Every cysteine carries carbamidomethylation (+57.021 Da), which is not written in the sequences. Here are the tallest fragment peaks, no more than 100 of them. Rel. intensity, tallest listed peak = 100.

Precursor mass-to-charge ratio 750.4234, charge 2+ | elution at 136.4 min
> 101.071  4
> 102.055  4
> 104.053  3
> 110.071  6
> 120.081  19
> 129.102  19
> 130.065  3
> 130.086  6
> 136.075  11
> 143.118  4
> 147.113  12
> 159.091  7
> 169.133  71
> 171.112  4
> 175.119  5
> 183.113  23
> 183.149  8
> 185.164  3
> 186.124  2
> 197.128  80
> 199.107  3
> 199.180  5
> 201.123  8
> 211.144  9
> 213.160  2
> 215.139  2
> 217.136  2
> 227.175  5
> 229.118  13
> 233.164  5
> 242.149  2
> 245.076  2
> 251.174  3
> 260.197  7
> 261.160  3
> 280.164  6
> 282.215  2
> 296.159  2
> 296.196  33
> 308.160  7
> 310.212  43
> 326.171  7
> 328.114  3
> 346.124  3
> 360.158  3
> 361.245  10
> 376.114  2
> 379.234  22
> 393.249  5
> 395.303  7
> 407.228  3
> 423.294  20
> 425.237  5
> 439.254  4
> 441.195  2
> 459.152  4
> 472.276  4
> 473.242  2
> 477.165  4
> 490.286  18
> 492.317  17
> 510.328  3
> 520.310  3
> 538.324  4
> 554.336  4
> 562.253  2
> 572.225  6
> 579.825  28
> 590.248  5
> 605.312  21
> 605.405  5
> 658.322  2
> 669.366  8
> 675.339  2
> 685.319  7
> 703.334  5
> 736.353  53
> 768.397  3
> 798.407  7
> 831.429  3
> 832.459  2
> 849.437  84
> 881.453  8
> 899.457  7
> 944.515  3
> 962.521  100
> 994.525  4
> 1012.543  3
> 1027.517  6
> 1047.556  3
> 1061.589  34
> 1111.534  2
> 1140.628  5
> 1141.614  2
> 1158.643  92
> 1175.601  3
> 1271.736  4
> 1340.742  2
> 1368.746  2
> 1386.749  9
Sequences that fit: {"IS(+27.99)LPVILMDETLK": "75%", "(+27.99)-ISLPVILMDETLK": "10%", "something unlisted": "15%"}
Species: Mus musculus
Measured neutral mass: 1498.832 Da
Identified fragments (top candidate): 147.113 -> y1; 260.197 -> y2; 361.245 -> y3; 490.286 -> y4; 605.312 -> y5; 736.353 -> y6; 849.437 -> y7; 962.521 -> y8; 1061.589 -> y9; 1158.643 -> y10; 579.825 -> y10^2+; 1271.736 -> y11; 1386.749 -> y12; 229.118 -> b2; 439.254 -> b4; 538.324 -> b5; 129.102 -> y1-18; 130.086 -> y1-17; 472.276 -> y4-18; 831.429 -> y7-18; 944.515 -> y8-18; 1140.628 -> y10-18; 1141.614 -> y10-17; 1368.746 -> y12-18; 520.310 -> b5-18; 201.123 -> a2; 510.328 -> a5; 169.133 -> internal PV-28; 183.149 -> internal LP-28; 185.164 -> internal VI-28; 197.128 -> internal PV; 199.180 -> internal IL-28; 211.144 -> internal LP; 213.160 -> internal VI; 215.139 -> internal TL; 227.175 -> internal IL; 245.076 -> internal DE; 308.160 -> internal S(+27.99)LP-18; 310.212 -> internal LPV; 326.171 -> internal S(+27.99)LP; 328.114 -> internal DET-18; 346.124 -> internal DET; 360.158 -> internal LMD; 376.114 -> internal MDE; 423.294 -> internal LPVI; 425.237 -> internal S(+27.99)LPV; 473.242 -> internal ILMD; 477.165 -> internal MDET; 554.336 -> internal PVILM; 669.366 -> internal PVILMD; 102.055 -> E immonium; 104.053 -> M immonium

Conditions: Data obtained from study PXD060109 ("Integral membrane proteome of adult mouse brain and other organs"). Sample: Mus musculus. Recorded for this sample: genotype: wild type; material: heart; extract: integral membrane fraction (carbonate-extracted); time: adult. The peptides result from digestion with trypsin.